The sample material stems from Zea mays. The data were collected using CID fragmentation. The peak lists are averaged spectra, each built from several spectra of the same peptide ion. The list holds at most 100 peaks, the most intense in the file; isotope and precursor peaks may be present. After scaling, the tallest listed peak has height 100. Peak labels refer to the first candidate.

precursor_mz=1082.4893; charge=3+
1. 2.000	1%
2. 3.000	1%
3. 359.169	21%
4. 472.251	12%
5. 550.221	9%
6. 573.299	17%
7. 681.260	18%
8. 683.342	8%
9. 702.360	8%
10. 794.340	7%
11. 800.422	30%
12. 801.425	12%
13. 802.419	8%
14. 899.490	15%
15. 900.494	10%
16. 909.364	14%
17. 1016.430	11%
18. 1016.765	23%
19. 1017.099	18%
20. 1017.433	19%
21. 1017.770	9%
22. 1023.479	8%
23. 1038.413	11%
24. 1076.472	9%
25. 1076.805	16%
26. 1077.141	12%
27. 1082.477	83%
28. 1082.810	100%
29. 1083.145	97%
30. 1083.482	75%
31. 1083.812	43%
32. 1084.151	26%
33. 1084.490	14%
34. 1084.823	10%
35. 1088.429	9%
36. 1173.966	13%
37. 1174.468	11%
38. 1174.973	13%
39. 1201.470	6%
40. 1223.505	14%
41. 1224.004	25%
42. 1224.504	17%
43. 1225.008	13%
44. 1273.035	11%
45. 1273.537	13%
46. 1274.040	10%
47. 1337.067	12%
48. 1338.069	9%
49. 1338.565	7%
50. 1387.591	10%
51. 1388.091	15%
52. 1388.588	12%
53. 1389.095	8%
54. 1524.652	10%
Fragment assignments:
mz,ion
550.221,y4+
681.260,y5+
794.340,y6+
909.364,y7+
1038.413,y8+
1201.470,y9+
1173.966,y19++
1223.505,y20++
1273.035,y21++
1337.067,y22++
1387.591,y23++
1016.430,y25+++
359.169,b3+
472.251,b4+
573.299,b5+
800.422,b7+
899.490,b8+
683.342,b6-H2O+
1076.472,p-H2O+++
1082.477,p+++
801.425,b7+ 13C
802.419,b7+ 13C2
900.494,b8+ 13C
1016.765,y25+++ 13C
1017.099,y25+++ 13C2
1017.433,y25+++ 13C3
1076.805,p-H2O+++ 13C
1077.141,p-H2O+++ 13C2
1082.810,p+++ 13C
1083.145,p+++ 13C2
1083.482,p+++ 13C3
1174.468,y19++ 13C
1174.973,y19++ 13C2
1224.004,y20++ 13C
1224.504,y20++ 13C2
1225.008,y20++ 13C3
1273.537,y21++ 13C
1274.040,y21++ 13C2
1388.091,y23++ 13C
1388.588,y23++ 13C2
1389.095,y23++ 13C3
Call: VVC[Carbamidomethyl]LTQVVTADELKDDEEYEDIMEDMR (90%)
Mods: carbamidomethylation on C3; Calculated mass: 3244.4462 Da; Intensity explained: 85%; Bond coverage: 13 of 26